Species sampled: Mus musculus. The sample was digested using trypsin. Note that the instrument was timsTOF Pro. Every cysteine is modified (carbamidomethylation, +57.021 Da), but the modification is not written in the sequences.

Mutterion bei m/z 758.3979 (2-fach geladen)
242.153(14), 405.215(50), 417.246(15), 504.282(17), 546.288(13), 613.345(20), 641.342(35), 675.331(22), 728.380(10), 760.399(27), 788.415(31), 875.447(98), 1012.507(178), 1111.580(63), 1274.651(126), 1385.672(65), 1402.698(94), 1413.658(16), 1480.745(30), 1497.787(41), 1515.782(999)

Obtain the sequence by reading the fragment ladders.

Precursor at m/z 758.3979 and 2+, hence neutral mass 1514.781 Da.

y ladder, read from the C-terminal end, beginning with water plus a proton (19.018):
y 417.246: +398.228 = a stretch that the mass alone does not identify
y 546.288: +129.042 = E
y 675.331: +129.043 = E
y 788.415: +113.084 = L/I
y 875.447: +87.032 = S
y 1012.507: +137.060 = H
y 1111.580: +99.073 = V
y 1402.698: +291.118 = possibly Q + Y (order not shown)
From the last y ion to the intact peptide (MH+): 113.09 = L/I

From a start of one proton (1.007), the b ions read from the N-terminal end:
b2 242.153: +241.146 = possibly L/I + Q (order not shown)
b3 405.215: +163.062 = Y
b4 504.282: +99.067 = V
b5 641.342: +137.060 = H
b6 728.380: +87.038 = S

From b 242.153, y 1402.698 and the neutral mass: 128.06 = Q

These steps get as far as LQYVHSLEE<gap 398.228>, leaving the gaps open. Any L could be I.

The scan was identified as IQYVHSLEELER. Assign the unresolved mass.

LER weighs 398.228, for the gap of 398.228.
Whole peptide: calculated 1514.773 Da, measured 1514.781.

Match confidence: high
Peak identities: 242.153 -> b2; 405.215 -> b3; 417.246 -> y3; 504.282 -> b4; 546.288 -> y4; 613.345 -> a5; 641.342 -> b5; 675.331 -> y5; 728.380 -> b6; 788.415 -> y6; 875.447 -> y7; 1012.507 -> y8; 1111.580 -> y9; 1385.672 -> y11-NH3; 1402.698 -> y11; 1515.782 -> precursor